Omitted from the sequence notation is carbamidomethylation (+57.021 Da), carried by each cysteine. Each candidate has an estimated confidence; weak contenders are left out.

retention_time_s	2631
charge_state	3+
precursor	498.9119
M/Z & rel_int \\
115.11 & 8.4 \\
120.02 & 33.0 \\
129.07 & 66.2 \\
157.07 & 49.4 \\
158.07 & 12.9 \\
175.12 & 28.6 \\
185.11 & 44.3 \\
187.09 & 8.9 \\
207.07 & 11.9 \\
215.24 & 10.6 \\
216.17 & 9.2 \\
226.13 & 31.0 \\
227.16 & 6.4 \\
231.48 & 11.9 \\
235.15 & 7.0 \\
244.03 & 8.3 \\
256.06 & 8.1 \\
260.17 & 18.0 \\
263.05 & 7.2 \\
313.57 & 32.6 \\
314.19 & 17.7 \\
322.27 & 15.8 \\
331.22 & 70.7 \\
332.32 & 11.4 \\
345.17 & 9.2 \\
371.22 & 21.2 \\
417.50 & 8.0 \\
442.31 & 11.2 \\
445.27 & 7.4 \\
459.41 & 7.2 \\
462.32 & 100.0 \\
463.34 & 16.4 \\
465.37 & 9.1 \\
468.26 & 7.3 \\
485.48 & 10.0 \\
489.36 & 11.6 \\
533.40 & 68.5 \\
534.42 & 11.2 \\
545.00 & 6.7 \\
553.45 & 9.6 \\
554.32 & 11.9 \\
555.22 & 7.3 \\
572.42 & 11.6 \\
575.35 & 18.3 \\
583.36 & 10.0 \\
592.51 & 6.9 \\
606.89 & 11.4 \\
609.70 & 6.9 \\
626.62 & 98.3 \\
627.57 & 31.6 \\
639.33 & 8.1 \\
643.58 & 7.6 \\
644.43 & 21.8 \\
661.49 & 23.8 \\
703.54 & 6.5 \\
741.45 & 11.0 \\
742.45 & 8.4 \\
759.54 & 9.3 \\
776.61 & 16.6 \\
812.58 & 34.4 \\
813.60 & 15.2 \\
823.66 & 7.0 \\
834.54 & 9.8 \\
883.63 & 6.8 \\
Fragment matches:
175.12  y1 +R
331.22  y3 +GV
462.32  y4 +M
533.40  y5 +A
661.49  y6 +Q
776.61  y7 +D
260.17  b2 +KM
485.48  b4 +PQ
572.42  b5 +S
834.54  b7 +FD
157.07  y1-H2O
314.19  y3-NH3
445.27  y4-NH3
468.26  b4-NH3
554.32  b5-H2O
120.02  immonium F
463.34  y4+i
534.42  y5+i
Sequences that fit:
  KMPQSFDQAMGVR: 99%
Modifications: none
Molecular formula: C63H103N19O19S2
Monoisotopic mass: 1493.7119 Da
Cleavages seen: 9 of 12
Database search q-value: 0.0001
Residues whose order the peaks leave open: K1-M2, P3-Q4, G11-V12

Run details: The sample was prepared from Methylorubrum extorquens PA1. Cleavage enzyme: trypsin. For these measurements the instrument was Orbitrap Fusion and fragmentation was done by HCD. Fragment m/z values are accurate only to about 0.5.